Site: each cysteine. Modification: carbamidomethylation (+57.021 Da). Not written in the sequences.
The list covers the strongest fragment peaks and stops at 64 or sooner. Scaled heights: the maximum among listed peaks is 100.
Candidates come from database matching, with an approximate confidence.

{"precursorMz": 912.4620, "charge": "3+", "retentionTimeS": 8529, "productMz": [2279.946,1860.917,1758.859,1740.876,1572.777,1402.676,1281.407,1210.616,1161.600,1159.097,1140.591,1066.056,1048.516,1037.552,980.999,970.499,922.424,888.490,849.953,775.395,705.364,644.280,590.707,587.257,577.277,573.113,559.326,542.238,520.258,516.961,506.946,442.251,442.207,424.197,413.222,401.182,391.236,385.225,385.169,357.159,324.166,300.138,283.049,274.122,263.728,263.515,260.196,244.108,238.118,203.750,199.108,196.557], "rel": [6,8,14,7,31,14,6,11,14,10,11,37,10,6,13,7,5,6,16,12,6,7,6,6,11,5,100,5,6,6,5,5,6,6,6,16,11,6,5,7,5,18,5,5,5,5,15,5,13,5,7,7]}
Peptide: YGPTWGIFDGRQPVLCITDPAMIK
Probability: 0.90
Chemical formula: C125H191N31O34S2
Calculated monoisotopic mass: 2734.3611 Da
Precursor error: +1.1 ppm
Share of listed intensity explained: 58%
Bonds covered: 11 of 23
Peak assignments: 260.196 = y2 +IK; 391.236 = y3 +M; 559.326 = y5 +PA; 775.395 = y7 +TD; 888.490 = y8 +I; 1048.516 = y9 +C; 1161.600 = y10 +L; 849.953 = y15 2+; 1037.552 = y18 2+ +IFD; 1066.056 = y19 2+ +G; 1159.097 = y20 2+ +W; 980.999 = b17 2+; 300.138 = b3-H2O; 401.182 = b4-H2O; 587.257 = b5-H2O; 644.280 = b6-H2O; 199.108 = internal PT; 244.108 = internal WG; 274.122 = internal LC; 385.169 = internal TDPA; 413.222 = internal PAMI; 442.207 = internal GPTW

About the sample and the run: Sample: Sparus aurata. Conditions of this sample: material: liver; trial: net handling; time: 45 days. Digestion enzyme: trypsin. The data come from Q Exactive.